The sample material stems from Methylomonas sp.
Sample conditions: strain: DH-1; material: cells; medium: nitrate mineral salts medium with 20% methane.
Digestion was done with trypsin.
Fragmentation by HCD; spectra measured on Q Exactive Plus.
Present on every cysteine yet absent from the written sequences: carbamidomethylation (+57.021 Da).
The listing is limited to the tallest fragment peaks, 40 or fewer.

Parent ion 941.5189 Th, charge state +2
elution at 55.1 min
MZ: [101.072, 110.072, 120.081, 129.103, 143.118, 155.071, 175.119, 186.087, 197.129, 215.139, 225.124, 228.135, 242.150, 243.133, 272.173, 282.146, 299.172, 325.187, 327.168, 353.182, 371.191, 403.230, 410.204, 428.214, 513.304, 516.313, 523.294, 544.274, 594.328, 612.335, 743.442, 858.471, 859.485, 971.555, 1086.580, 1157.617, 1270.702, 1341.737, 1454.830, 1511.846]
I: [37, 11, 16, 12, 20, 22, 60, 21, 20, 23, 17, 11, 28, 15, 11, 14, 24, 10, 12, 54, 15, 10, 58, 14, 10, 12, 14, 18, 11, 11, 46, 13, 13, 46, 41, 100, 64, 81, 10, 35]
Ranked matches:
  ELQGLAIADLDNLLLDR 99%
Modified residues: none
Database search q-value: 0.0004
Peaks accounted for: imm Q = 101.072, y1 = 175.119, internal-QG = 186.087, a2 = 215.139, b2-H2O = 225.124, internal-NL = 228.135, internal-LQ = 242.150, b2 = 243.133, internal-LQG = 299.172, b3-H2O = 353.182, b3 = 371.191, y3 = 403.230, b4-H2O = 410.204, b4 = 428.214, y4 = 516.313, b6-H2O = 594.328, b6 = 612.335, y6 = 743.442, y7 = 858.471, y8 = 971.555, y9 = 1086.580, y10 = 1157.617, y11 = 1270.702, y12 = 1341.737, y13 = 1454.830, y14 = 1511.846